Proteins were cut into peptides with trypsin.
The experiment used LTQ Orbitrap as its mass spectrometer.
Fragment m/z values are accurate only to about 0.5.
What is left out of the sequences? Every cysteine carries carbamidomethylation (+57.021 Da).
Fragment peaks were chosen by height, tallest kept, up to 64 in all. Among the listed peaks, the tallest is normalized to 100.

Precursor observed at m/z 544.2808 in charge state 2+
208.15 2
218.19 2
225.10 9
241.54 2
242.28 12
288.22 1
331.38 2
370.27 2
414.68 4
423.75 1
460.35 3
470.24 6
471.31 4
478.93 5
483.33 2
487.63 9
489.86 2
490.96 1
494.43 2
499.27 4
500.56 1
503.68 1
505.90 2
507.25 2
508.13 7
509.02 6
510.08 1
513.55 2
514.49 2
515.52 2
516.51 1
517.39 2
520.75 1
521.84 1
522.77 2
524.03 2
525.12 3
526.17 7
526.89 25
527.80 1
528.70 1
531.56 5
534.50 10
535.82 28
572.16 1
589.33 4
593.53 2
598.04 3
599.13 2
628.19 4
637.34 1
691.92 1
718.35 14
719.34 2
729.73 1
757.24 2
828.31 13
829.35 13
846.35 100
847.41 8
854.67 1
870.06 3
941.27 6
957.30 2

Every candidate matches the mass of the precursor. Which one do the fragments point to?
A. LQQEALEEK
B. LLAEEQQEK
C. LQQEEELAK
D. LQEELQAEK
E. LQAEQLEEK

Candidate C. Series b and y, matched ions: 9 for A, 3 for B, 15 for C, 6 for D and 5 for E.

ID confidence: confident, 99%
Assigned peaks: 846.35: y7, 718.35: y6, 829.35: y7-NH3, 828.31: y7-H2O, 242.28: b2, 487.63: y8++, 225.10: b2-NH3, 847.41: y7 isotope, 941.27: b8, 589.33: y5, 628.19: b5, 499.27: b4, 460.35: y4, 370.27: b3, 757.24: b6, 719.34: y6 isotope